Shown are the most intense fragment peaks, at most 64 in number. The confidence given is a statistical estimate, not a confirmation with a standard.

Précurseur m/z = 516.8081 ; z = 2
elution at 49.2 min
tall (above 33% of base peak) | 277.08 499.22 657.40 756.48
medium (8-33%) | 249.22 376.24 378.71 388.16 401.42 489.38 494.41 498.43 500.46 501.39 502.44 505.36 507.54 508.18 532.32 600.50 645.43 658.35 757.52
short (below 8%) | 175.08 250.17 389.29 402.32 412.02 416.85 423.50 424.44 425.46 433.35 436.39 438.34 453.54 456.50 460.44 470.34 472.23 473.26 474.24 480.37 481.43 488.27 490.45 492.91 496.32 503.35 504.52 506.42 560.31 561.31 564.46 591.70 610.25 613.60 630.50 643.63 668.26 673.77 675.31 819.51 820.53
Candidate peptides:
1. LYVGVIPSGK (confidence 99%)
Modified residues: none
Molecular formula: C49H81N11O13
Calculated mass: 1031.6015 Da
Bond coverage: 5 of 9
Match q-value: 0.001
Measured neutral mass: 1031.602 Da
Ions assigned:
| m/z | ion |
|---|---|
| 249.22 | a2 |
| 277.08 | b2 |
| 376.24 | b3 |
| 378.71 | y8++ |
| 388.16 | y4 |
| 389.29 | y4 isotope |
| 433.35 | b4 |
| 501.39 | y5 |
| 532.32 | b5 |
| 600.50 | y6 |
| 645.43 | b6 |
| 657.40 | y7 |
| 658.35 | y7 isotope |
| 756.48 | y8 |
| 757.52 | y8 isotope |

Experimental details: Sampled organism(s): Clostridioides difficile 050-P50-2011. Experimental condition: material: cells (cytoplasmic proteome); genotype: wild type; treatment: high iron; dose: 15 µM iron; time: exponential growth phase; medium: Clostridium difficile minimal medium (CDMM). The digest was prepared with trypsin. Peptides were fragmented with CID and the spectra were recorded on LTQ Orbitrap Elite. Fragment tolerance: 0.5 m/z.